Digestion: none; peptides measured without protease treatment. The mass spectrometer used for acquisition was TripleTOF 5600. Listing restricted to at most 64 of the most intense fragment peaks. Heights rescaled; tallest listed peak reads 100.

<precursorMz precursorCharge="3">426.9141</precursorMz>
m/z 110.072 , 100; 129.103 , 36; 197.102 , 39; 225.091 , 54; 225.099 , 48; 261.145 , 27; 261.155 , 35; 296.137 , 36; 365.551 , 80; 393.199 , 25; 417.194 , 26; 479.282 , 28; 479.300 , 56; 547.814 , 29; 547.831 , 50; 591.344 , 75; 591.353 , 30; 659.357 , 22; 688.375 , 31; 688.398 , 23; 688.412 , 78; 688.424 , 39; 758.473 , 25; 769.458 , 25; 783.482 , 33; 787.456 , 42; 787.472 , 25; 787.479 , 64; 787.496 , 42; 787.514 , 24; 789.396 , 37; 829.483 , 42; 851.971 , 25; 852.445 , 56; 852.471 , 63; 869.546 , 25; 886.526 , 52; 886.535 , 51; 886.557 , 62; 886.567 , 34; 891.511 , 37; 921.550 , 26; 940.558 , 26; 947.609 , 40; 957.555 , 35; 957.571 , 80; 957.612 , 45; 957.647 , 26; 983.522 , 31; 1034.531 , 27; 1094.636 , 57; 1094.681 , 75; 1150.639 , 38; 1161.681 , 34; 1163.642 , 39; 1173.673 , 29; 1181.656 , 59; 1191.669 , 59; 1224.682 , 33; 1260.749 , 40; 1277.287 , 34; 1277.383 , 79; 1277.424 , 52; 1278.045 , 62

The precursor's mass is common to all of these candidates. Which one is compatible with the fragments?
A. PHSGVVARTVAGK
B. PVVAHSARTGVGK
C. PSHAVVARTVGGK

PSHAVVARTVGGK, candidate C. Tally of matched b and y ions: 4 for A, 4 for B and 12 for C.

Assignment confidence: 99%
Peak labels:
110.07	H immonium
129.10	y1-H2O
197.10	b4++
261.16	y3
296.14	internal SHA
365.55	y11+++
393.20	b4
479.30	y10++
547.83	y11++
591.34	b6
688.41	y7
769.46	y8-H2O
787.48	y8
869.55	y9-NH3
886.56	y9
940.56	y10-NH3
957.57	y10
1094.64	y11
1163.64	y12-H2O
1181.66	y12